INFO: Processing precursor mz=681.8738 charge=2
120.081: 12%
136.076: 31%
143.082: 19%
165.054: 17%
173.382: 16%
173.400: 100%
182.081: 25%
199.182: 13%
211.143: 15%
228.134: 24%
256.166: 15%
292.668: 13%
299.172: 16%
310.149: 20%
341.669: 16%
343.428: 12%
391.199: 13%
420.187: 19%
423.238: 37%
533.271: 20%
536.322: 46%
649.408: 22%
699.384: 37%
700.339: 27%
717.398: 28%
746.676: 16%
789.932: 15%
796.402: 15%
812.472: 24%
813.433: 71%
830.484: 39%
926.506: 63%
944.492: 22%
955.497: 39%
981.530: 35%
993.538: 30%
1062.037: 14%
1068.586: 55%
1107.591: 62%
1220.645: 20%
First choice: AAINYLTAHLIY (0.99)
Calculated mass: 1361.7343 Da
Precursor mass error: -0.9 ppm
Backbone bonds with an ion: 8 of 11
Protein match: Copper-sensing transcriptional repressor CsoR (csoR, A0A0D8FYY4)
Residues: 73-84
Species: Ferrimicrobium acidiphilum
Residues the ladder does not order: T7-H9
Marked peaks: y1 = 182.081, y6 = 717.398, y7 = 830.484, y8 = 993.538, y9 = 1107.591, y10 = 1220.645, b2 = 143.082, b3 = 256.166, b5 = 533.271, b9 = 955.497, b10 = 1068.586, y6-H2O = 699.384, y7-H2O = 812.472, AIN internal = 299.172, TAH internal = 310.149, INY internal = 391.199, LTAH internal = 423.238, imm(Y) = 136.076

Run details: The sample was prepared from Ferrimicrobium acidiphilum DSM 19497. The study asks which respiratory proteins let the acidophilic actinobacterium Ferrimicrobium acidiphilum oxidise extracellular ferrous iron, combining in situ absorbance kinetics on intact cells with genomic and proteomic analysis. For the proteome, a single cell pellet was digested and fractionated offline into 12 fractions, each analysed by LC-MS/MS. The sample: run type: fraction series; strain: DSM 19497; material: cells; fraction: basic reverse phase fraction 03. Digestion was done with trypsin. The mass spectrometer used was Orbitrap Fusion, with HCD as the fragmentation method.